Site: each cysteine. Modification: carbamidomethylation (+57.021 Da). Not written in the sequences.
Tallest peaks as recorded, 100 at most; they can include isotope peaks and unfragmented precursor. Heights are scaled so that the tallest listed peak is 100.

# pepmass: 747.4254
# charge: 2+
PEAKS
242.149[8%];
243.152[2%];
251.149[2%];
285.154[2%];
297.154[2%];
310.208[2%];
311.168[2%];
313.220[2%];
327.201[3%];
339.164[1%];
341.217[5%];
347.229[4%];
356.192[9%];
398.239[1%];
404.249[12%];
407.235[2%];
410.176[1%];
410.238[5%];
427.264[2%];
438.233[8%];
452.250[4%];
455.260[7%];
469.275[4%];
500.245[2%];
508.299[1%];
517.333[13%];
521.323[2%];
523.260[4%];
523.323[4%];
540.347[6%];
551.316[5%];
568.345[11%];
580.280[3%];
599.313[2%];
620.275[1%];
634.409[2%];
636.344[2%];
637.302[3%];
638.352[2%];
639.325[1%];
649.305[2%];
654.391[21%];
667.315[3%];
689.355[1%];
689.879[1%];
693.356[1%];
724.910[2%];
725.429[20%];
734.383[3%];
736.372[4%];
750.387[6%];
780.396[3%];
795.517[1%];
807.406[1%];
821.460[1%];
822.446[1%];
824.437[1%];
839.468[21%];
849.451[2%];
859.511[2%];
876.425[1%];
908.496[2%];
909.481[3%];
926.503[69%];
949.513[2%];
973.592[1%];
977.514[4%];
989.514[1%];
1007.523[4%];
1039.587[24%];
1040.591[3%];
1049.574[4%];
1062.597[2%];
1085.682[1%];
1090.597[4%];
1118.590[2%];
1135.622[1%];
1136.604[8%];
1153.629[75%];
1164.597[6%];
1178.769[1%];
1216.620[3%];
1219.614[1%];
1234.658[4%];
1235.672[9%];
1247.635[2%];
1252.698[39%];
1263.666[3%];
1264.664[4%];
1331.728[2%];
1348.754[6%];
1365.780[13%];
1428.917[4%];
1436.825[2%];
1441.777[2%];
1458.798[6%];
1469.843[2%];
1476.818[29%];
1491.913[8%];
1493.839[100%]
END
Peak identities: 347.23 [y3+ +SIK], 404.25 [y4+ +G], 517.33 [y5+ +L], 654.39 [y6+ +H], 725.43 [y7+ +A], 839.47 [y8+ +N], 926.50 [y9+ +S], 1039.59 [y10+ +L], 1153.63 [y11+ +N], 1252.70 [y12+ +V], 1365.78 [y13+ +L], 1436.83 [y14+ +A], 242.15 [b3+ +GAL], 341.22 [b4+ +V], 455.26 [b5+ +N], 568.35 [b6+ +L], 977.51 [b10+], 1090.60 [b11+ +L], 1234.66 [b13+ +GS], 821.46 [y8-H2O+], 908.50 [y9-H2O+], 909.48 [y9-NH3+], 1135.62 [y11-H2O+], 1136.60 [y11-NH3+], 1235.67 [y12-NH3+], 1348.75 [y13-NH3+], 438.23 [b5-NH3+], 551.32 [b6-NH3+], 638.35 [b7-NH3+], 822.45 [b9-H2O+], 313.22 [a4+], 427.26 [a5+], 540.35 [a6+], 949.51 [a10+], 1062.60 [a11+], 1493.84 [parent+], 251.15 [int HL], 327.20 [int LVN], 398.24 [int ALVN], 410.18 [int SNAH], 243.15 [b3+ 13C], 1040.59 [y10+ 13C]
Assignment: GALVNLSNAHLGSIK
Match confidence: 0.99
PTMs: none; Calculated mass: 1492.8362 Da; Explained intensity: 74%; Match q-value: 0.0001; Source protein: Proline-, glutamic acid- and leucine-rich protein 1 (Pelp1, Q9DBD5); Order taken from the database: I14-K15

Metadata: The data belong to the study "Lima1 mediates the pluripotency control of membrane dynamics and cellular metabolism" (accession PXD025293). Organism: Mus musculus. Recorded for this sample: treatment: proximity-dependent biotinylation of Lima1 interactors; extract: anti-biotin antibody enrichment of biotinylated peptides. Proteins were cut into peptides with trypsin. Instrument used: timsTOF Pro. Peaks come from MaxQuant's processed lists, in which most multiply charged fragments are given as 1+.